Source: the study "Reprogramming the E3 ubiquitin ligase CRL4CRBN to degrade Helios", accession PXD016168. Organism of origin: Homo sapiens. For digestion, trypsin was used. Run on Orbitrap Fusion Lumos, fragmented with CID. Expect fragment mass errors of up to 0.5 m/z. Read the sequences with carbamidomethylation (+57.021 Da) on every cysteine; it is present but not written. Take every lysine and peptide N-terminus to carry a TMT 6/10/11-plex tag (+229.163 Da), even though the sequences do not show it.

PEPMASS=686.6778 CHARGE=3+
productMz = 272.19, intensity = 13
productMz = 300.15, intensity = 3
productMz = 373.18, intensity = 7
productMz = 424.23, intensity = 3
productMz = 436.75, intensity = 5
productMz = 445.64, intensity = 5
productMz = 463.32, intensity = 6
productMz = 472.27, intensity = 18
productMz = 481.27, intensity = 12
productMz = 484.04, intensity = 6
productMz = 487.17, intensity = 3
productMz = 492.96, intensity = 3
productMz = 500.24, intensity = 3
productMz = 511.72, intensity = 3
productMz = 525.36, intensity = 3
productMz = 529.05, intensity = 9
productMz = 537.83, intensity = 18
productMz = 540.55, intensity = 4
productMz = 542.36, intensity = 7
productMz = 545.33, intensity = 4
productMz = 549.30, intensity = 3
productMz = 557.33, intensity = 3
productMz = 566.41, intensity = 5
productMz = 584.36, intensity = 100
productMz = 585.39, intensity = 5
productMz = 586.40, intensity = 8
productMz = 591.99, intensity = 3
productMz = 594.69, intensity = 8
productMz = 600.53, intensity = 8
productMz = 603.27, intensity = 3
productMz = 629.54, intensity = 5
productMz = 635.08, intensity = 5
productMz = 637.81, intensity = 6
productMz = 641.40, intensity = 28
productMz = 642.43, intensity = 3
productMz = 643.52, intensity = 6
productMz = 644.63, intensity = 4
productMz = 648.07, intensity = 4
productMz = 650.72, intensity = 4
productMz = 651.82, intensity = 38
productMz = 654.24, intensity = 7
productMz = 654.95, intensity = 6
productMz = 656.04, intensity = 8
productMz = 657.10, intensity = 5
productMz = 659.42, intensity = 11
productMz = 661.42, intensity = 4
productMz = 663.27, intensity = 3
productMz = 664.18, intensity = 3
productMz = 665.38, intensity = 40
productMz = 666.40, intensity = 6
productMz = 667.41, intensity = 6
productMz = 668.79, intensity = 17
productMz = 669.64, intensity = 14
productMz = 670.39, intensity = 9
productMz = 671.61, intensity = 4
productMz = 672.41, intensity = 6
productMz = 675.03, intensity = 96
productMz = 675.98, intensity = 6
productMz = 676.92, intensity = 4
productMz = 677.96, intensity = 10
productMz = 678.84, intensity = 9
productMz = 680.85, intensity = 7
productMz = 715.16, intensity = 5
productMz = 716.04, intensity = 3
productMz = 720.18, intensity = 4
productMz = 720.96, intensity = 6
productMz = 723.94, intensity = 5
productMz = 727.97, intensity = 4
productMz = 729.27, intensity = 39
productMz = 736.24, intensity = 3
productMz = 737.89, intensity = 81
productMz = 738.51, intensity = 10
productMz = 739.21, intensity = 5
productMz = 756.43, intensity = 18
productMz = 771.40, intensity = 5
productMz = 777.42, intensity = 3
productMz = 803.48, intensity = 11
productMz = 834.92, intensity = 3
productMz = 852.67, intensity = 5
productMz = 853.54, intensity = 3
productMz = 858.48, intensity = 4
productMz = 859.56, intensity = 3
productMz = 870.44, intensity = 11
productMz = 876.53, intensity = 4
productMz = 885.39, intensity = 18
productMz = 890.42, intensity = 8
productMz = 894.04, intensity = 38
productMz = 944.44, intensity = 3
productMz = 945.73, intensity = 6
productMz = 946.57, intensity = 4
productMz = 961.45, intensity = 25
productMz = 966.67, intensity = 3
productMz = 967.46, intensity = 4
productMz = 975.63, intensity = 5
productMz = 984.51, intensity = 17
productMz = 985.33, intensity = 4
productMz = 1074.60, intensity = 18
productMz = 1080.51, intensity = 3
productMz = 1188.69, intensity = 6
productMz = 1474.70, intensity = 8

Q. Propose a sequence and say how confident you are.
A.
1) NSNSGNSALNNATPNTPR | confident, 99%

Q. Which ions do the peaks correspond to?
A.
272.19  y2
373.18  y3
481.27  b8 2+
492.96  y9 2+
529.05  b9-H2O 2+
537.83  b9 2+
545.33  b3
549.30  y10 2+
584.36  y5
585.39  y5 M+1
651.82  b11 2+
729.27  b13-H2O 2+
737.89  b13 2+
756.43  y7
803.48  b6
870.44  y8
890.42  b7
894.04  b16 2+
944.44  b8-NH3
961.45  b8
984.51  y9
985.33  y9 M+1
1074.60  b9
1188.69  b10
1474.70  b13

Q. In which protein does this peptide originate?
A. Myocardin-related transcription factor B (MRTFB, Q9ULH7), residues 355 to 372.

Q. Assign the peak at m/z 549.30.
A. You are looking at y10 2+ at m/z 549.30, which corresponds to the last 10 residues (LNNATPNTPR), charge 2+.

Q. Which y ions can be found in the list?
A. y2, y3, y5, y7, y8, y9 and y10.